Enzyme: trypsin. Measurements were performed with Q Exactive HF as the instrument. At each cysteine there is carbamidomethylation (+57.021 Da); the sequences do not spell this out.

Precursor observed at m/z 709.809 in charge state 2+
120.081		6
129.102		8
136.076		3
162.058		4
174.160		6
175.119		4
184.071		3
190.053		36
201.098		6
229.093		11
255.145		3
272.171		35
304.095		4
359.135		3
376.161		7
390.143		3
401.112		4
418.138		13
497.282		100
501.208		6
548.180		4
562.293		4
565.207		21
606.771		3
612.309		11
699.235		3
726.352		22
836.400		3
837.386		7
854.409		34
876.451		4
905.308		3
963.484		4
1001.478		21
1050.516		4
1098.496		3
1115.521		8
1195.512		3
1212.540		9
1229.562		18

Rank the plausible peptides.
(+42.01)-M(+15.99)NNFQNDPQPR - 99%

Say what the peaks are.
y4+ (497.282), b1+ (190.053), y2+ (272.171), y7+ (854.409), y6+ (726.352), y8+ (1001.478), b4+ (565.207), y10+ (1229.562), b3+ (418.138), y5+ (612.309), NN internal (229.093), y10-NH3+ (1212.540), y9+ (1115.521), y7-NH3+ (837.386), NNF internal (376.161), imm. F (120.081), b4-CH4SO+ (501.208), NN-CO internal (201.098), y1+ (175.119), b3-NH3+ (401.112), a1+ (162.058), b4-NH3+ (548.180), b2+ (304.095), y7-H2O+ (836.400), y9-NH3+ (1098.496), y2-NH3+ (255.145), b7-NH3+ (905.308), a3+ (390.143), y10-NH3++ (606.771)

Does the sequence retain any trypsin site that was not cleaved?
None.

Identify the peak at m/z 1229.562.
You are looking at y10+ at m/z 1229.562, which corresponds to the last 10 residues (NNFQNDPQPR), charge 1+.

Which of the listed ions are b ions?
b1, b2, b3 and b4.

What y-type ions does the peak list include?
y1, y2, y4, y5, y6, y7, y8, y9 and y10.